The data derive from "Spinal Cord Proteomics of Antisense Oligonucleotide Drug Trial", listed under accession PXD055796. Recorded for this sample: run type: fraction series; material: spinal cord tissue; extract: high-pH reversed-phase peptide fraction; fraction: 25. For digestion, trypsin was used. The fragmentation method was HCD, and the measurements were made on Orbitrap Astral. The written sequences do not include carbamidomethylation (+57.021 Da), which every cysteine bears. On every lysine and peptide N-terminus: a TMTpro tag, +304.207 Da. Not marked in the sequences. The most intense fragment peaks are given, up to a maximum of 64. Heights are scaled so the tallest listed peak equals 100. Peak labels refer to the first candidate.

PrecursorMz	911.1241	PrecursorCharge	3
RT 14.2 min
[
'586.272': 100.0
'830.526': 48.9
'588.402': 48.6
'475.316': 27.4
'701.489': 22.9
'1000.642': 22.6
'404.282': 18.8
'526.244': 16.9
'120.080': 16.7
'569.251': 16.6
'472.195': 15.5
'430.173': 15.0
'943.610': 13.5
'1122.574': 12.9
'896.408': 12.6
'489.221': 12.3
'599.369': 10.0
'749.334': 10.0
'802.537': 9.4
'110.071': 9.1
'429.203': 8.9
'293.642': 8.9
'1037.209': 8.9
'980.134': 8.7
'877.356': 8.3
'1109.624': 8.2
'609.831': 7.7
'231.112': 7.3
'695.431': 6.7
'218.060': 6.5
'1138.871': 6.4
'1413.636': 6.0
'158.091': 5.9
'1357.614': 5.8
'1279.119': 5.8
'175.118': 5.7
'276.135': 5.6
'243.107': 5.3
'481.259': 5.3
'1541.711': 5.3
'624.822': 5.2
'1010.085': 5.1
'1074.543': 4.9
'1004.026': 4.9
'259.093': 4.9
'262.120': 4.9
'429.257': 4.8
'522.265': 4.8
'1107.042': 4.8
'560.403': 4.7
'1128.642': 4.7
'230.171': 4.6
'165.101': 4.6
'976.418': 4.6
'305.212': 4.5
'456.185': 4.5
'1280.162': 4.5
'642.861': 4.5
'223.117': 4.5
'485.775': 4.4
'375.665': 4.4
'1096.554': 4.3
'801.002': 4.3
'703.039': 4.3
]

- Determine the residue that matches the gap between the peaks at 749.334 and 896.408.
  A difference of 147.074 is observed; it matches phenylalanine (F), residue mass 147.068.

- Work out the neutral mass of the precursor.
  Neutral mass: 2730.350 Da; formula: (m/z − 1.00728) × 3.

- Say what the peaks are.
  175.118 y1, 489.221 y4, 586.272 y5, 293.642 y5 2+, 749.334 y6, 896.408 y7, 1413.636 y12, 404.282 b1, 475.316 b2, 588.402 b3, 701.489 b4, 830.526 b5, 943.610 b6, 1000.642 b7, 158.091 y1-NH3, 472.195 y4-NH3, 569.251 y5-NH3, 560.403 a3, 802.537 a5, 218.060 int(GC), 243.107 int(GAN), 262.120 int(NF), 276.135 int(FQ), 120.080 immonium F, 305.212 cleaved tag

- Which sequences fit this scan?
  1. VALLELGCGTGANFQFYPPGCR (prob. 99%)

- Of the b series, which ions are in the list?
  b1, b2, b3, b4, b5, b6 and b7.

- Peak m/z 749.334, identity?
  The peak at m/z 749.334 belongs to y6, i.e. the last 6 residues (YPPGCR), charge 1+.

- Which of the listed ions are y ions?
  y1, y4, y5, y6, y7 and y12.

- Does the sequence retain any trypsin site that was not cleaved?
  Missed cleavages: none.